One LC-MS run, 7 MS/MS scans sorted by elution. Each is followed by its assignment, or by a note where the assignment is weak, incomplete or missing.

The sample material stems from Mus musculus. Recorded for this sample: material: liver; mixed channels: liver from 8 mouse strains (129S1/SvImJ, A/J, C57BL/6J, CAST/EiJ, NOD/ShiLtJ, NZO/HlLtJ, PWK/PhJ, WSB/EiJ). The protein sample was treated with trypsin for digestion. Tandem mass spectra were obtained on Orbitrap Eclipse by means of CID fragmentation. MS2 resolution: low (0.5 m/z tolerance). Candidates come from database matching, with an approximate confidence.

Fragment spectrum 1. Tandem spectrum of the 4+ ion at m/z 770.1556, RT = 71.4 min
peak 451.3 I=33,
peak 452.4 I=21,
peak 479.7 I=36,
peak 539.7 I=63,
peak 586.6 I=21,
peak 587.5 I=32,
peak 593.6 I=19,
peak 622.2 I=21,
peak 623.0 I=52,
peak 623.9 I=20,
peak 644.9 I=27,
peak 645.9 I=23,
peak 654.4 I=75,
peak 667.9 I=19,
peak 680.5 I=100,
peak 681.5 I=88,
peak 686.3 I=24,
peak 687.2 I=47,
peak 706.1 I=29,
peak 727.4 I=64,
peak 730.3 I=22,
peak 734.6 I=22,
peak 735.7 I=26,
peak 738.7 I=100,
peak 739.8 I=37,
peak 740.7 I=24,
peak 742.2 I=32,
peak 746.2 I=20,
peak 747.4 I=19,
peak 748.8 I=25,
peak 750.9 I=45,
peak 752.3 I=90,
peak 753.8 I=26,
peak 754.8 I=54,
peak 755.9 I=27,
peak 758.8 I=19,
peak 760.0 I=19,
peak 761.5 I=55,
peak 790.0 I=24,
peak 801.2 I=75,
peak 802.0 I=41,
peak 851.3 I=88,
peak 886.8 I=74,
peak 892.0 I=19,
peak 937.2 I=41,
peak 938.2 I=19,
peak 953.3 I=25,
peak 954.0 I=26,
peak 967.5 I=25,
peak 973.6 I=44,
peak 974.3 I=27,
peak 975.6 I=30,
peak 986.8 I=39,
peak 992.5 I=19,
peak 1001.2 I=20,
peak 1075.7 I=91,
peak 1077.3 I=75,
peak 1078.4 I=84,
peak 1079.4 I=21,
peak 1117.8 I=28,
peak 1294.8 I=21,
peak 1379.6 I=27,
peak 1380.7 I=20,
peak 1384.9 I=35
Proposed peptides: {"(+304.21)-C(+57.02)QNEQLQTAVTQQASQIQQ(+0.98)HK(+304.21)": "15%", "(+304.21)-C(+57.02)QNEQLQTAVTQ(+0.98)QASQIQQHK(+304.21)": "15%", "(+304.21)-C(+57.02)QN(+0.98)EQLQTAVTQQASQIQQHK(+304.21)": "15%", "(+304.21)-C(+57.02)QNEQLQTAVTQQASQIQ(+0.98)QHK(+304.21)": "15%"}
Neutral mass: 3076.593 Da
Peak labels (best match):
451.3 y1
479.7 y5++
587.5 y7++
623.0 y8++
667.9 y15+++
738.7 b10++
750.9 y10++
801.2 y11++
851.3 y12++
886.8 y13++
937.2 y14++
953.3 b14++
1001.2 y15++

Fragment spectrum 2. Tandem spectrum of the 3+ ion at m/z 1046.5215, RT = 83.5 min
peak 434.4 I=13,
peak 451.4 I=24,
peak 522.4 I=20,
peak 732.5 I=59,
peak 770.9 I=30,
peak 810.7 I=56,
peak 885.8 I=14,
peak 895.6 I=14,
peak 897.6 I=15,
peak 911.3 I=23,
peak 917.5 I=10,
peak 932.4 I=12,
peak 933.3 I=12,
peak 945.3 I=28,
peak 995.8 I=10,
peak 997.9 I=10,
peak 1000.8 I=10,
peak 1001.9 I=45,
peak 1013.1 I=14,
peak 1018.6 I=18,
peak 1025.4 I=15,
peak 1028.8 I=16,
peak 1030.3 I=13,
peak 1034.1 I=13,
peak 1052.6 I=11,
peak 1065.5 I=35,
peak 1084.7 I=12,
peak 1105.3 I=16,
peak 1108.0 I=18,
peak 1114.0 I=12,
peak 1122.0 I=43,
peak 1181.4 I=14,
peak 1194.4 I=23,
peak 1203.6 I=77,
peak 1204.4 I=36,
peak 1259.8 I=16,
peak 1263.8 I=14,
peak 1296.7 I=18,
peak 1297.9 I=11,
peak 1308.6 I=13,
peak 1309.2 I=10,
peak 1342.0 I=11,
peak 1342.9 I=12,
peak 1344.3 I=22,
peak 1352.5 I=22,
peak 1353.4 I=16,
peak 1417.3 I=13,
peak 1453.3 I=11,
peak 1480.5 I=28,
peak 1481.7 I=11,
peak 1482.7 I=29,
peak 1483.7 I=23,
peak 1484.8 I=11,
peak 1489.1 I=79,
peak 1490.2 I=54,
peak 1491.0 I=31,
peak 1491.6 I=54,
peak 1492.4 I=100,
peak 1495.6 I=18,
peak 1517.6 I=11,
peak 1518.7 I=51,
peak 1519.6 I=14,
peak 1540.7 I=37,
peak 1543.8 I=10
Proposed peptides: {"(+304.21)-EWGYASHNGPDHWHELYPIAK(+304.21) with a sodium ion in place of a proton (+21.982 Da); the site is not settled": "90%"}
Neutral mass: 3136.543 Da
Peak labels:
451.4 y1
522.4 y2
732.5 y4
810.7 y10++
895.6 y5
911.3 b5
945.3 y13++
1001.9 y14++
1065.5 b15++
1114.0 y16++
1122.0 b16++
1203.6 b17++
1259.8 y19++
1296.7 y8
1308.6 b19++
1344.3 b20++
1352.5 y20++
1482.7 y9
1483.7 y9 13C
1518.7 b11
1519.6 b11 13C

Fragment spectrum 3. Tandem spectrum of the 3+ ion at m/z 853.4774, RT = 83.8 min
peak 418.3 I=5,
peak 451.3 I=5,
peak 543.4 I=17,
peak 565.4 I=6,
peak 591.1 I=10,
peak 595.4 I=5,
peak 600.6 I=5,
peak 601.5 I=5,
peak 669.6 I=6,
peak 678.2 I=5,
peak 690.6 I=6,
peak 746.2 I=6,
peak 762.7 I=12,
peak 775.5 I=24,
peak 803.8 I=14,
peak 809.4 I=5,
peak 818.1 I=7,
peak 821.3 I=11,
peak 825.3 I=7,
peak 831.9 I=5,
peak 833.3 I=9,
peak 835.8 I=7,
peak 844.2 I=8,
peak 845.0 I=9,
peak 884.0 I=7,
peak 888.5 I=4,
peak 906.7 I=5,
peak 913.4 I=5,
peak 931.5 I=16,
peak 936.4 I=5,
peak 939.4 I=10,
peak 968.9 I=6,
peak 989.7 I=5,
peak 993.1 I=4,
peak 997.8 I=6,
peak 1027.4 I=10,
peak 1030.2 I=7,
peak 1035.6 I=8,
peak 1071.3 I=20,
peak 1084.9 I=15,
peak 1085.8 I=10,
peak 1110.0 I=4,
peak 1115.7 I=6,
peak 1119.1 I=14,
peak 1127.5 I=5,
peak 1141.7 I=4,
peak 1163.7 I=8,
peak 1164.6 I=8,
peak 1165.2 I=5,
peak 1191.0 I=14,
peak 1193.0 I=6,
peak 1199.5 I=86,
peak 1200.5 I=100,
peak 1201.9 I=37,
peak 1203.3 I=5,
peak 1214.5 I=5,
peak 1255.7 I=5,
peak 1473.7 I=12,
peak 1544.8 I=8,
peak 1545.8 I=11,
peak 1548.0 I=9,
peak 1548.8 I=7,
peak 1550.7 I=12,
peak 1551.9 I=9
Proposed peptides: {"(+304.21)-GYQGNN(+0.98)GAPGSPGVK(+304.21)GGK(+304.21)": "25%", "(+304.21)-GYQGN(+0.98)NGAPGSPGVK(+304.21)GGK(+304.21)": "20%", "(+304.21)-GYQ(+0.98)GNNGAPGSPGVK(+304.21)GGK(+304.21)": "10%"}
Neutral mass: 2557.410 Da
Peak labels (best match):
451.3 y1
565.4 y3
669.6 y8++
939.4 b6
1545.8 y11-NH3

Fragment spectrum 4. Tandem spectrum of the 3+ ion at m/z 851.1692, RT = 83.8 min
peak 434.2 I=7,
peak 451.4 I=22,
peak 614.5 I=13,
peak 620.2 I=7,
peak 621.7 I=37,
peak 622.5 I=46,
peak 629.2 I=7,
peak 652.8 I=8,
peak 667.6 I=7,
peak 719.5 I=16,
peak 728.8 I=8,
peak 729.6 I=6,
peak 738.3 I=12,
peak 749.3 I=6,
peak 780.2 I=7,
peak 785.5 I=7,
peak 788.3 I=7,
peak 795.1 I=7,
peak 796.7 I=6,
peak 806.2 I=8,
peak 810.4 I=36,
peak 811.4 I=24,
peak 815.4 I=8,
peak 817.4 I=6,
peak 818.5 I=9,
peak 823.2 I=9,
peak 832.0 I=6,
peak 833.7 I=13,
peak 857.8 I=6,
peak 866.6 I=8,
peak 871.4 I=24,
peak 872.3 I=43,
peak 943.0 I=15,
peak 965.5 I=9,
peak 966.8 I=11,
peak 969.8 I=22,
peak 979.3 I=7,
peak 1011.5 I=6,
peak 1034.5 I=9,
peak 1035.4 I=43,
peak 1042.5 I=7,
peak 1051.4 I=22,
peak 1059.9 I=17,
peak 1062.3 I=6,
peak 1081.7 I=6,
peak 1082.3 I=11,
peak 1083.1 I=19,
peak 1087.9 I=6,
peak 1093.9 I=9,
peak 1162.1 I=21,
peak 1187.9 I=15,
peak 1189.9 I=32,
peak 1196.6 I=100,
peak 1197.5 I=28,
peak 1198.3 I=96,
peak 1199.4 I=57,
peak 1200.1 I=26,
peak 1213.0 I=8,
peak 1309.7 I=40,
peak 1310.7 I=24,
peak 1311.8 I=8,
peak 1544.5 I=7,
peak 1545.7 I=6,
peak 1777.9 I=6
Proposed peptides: {"(+304.21)-ESVVFVQTDK(+304.21)PVYK(+304.21)": "99%"}
Theoretical neutral mass: 2550.4879 Da; Cleavages seen: 9 of 13; Neutral mass: 2550.486 Da
Peak labels:
434.2 b1
451.4 y1
614.5 y2
620.2 b3
719.5 b4
810.4 y4
811.4 y4 13C
866.6 b5
871.4 b10++
965.5 b6
966.8 y11++
969.8 b12++
1051.4 b13++ or y13-NH3++
1059.9 y13++
1309.7 b9
1310.7 b9 13C

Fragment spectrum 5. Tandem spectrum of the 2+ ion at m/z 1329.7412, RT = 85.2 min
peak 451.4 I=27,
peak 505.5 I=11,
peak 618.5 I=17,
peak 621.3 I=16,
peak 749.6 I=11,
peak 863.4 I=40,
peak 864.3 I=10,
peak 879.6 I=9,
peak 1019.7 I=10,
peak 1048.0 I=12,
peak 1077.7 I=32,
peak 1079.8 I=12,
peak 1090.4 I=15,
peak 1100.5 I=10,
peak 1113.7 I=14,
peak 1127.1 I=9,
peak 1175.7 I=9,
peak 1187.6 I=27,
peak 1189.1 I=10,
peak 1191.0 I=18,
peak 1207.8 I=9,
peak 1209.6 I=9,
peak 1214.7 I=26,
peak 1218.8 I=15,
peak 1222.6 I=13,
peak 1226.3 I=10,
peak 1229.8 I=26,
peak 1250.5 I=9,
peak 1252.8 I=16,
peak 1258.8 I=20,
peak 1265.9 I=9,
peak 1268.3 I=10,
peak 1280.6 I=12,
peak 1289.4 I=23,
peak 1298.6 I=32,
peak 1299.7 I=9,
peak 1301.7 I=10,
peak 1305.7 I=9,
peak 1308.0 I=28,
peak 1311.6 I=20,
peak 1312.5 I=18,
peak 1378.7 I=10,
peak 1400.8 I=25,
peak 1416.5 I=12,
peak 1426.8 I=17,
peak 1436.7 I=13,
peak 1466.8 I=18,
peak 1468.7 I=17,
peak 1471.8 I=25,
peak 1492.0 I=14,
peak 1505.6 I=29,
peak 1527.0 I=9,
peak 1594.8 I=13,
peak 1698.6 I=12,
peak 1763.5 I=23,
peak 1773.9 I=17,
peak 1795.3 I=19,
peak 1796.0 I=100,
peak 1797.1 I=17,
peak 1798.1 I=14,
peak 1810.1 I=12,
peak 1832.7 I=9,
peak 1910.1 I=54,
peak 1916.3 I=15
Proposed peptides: unassigned
Neutral mass: 2657.468 Da

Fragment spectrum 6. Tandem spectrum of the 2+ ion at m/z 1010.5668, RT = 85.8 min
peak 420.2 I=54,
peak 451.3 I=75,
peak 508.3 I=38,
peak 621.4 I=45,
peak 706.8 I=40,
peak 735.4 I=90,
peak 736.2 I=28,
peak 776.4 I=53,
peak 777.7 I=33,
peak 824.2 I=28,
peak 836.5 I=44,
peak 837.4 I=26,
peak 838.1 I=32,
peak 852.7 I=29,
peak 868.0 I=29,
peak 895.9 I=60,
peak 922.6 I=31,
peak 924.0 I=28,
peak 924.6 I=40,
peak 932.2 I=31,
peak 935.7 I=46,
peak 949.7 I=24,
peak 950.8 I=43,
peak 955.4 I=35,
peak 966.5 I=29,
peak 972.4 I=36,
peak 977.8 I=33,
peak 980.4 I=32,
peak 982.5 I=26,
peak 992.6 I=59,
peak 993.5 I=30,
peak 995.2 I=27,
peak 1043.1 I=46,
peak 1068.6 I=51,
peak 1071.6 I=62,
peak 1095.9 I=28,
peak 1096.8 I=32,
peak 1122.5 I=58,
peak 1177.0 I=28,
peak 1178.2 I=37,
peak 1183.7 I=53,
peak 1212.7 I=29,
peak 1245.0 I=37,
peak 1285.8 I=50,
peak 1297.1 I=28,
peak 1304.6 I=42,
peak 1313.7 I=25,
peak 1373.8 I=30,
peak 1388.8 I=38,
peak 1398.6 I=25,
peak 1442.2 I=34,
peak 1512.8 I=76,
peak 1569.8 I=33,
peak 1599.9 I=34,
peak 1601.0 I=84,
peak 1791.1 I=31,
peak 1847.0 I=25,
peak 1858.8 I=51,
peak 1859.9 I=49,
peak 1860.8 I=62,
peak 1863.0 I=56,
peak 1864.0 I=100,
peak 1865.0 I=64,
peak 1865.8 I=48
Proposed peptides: unassigned
Neutral mass: 2019.119 Da

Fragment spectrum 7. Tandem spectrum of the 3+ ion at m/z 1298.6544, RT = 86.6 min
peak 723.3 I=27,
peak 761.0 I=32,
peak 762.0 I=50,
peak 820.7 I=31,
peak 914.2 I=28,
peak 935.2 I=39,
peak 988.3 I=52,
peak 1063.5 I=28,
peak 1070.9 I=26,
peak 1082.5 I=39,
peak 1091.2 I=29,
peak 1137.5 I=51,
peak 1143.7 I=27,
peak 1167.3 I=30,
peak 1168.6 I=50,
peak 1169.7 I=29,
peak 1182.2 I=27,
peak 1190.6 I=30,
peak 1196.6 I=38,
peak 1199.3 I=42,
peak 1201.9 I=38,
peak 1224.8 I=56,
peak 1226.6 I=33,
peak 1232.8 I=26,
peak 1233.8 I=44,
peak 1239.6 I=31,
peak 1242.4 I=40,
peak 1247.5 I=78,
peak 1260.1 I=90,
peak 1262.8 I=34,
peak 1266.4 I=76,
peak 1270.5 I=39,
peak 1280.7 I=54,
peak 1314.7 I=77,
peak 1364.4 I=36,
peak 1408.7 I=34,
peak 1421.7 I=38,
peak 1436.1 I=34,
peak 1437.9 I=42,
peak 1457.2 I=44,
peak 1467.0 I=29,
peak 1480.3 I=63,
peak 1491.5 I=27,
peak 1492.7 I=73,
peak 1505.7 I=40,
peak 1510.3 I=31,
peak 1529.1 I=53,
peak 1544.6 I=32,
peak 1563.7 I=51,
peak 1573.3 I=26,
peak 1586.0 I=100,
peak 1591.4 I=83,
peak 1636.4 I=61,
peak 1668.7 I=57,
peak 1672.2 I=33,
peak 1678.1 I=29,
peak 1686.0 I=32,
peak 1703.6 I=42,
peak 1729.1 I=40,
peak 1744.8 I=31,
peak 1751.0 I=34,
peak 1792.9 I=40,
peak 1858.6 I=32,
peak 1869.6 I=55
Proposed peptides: {"(+304.21)-SMPEADFSSWTPLEFLVETFHDWITGNK(+304.21) with an M+1 precursor": "99%"}
Theoretical neutral mass: 3891.9315 Da; Cleavages seen: 12 of 27; Neutral mass: 3892.941 Da (M+1 peak)
Peak labels:
723.3 y4
1063.5 b16-H2O++ or b16-NH3++
1070.9 y15++
1082.5 b7
1137.5 y7
1226.6 y18++
1421.7 y9
1436.1 b22++
1529.1 b23++
1573.3 y24++
1586.0 b24++
1636.4 b25++
1686.0 y26++
1751.0 y12